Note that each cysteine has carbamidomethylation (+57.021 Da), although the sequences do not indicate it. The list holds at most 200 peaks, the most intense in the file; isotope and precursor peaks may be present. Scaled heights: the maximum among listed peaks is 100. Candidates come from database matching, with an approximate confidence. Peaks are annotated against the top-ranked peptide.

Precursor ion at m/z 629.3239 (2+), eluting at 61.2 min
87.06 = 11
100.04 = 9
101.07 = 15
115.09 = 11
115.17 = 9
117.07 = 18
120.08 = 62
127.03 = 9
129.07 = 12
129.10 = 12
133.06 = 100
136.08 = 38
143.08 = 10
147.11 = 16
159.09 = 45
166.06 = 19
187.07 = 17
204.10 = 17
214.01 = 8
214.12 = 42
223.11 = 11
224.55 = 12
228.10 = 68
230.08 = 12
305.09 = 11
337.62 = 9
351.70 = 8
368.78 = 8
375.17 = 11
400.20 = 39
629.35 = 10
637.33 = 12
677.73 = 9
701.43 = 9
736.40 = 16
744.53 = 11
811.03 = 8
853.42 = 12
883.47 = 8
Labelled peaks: 147.11 is y1 +K; 637.33 is y6; 736.40 is y7 +V; 883.47 is y8 +F; 100.04 is b1 +(fo)-A; 228.10 is b2 +Q; 375.17 is b3 +F; 129.10 is y1-H2O; 101.07 is imm(Q); 120.08 is imm(F); 136.08 is imm(Y)
ID: (fo)-AQFFVGQAAYK, probability 85%
Modifications: formylation on the N-terminus | Theoretical neutral mass: 1256.6190 Da | Mass error: +11.3 ppm | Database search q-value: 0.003 | Neutral mass: 1256.633 Da

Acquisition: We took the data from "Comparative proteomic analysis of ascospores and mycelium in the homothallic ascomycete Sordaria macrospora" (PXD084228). Source organism: Sordaria macrospora. Conditions of this sample: genotype: wild type; medium: SWG medium. Enzyme: trypsin. The instrument was Q Exactive HF, and the fragmentation method was HCD.